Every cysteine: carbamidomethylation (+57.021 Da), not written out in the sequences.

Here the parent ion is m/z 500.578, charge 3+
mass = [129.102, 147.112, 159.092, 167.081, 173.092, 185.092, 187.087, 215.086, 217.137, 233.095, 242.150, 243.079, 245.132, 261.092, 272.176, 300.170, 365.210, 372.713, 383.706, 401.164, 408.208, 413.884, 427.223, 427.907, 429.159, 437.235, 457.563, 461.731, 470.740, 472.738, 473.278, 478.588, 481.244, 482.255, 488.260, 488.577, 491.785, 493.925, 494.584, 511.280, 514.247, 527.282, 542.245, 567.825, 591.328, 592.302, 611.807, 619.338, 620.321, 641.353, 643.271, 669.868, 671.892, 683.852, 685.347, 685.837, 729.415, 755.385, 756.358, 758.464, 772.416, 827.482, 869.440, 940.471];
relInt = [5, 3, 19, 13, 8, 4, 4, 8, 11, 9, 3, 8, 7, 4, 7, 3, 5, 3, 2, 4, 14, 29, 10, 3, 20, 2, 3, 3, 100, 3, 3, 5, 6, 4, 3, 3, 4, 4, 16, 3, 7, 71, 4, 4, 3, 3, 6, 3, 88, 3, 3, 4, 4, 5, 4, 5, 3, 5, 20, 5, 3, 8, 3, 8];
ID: EMWISSFEQSKK
Confidence in the match: high
Modifications: none; Chemical formula: C67H102N16O21S; Calculated monoisotopic mass: 1498.7126 Da; Intensity explained: 65%; Precursor neutral mass: 1498.712 Da; Residues whose order the peaks leave open: E8-K11
Peak assignments:
y1-H2O+ 129.102
y1+ 147.112
Imm-W 159.092
a2+ 233.095
b2-H2O+ 243.079
b2+ 261.092
internal WI-CO 272.176
internal WI 300.170
y6++ 383.706
y10+++ 413.884
y7++ 427.223
b3-H2O+ 429.159
y11+++ 457.563
y8-H2O++ 461.731
y8++ 470.740
y4-NH3+ 473.278
y9++ 527.282
b4-H2O+ 542.245
y10-NH3++ 611.807
y5+ 619.338
y10++ 620.321
y11++ 685.837
y8+ 940.471

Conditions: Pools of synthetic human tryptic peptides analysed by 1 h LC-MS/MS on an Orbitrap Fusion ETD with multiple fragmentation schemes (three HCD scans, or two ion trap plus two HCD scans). Method used for fragmentation: HCD. Source: synthetic peptides.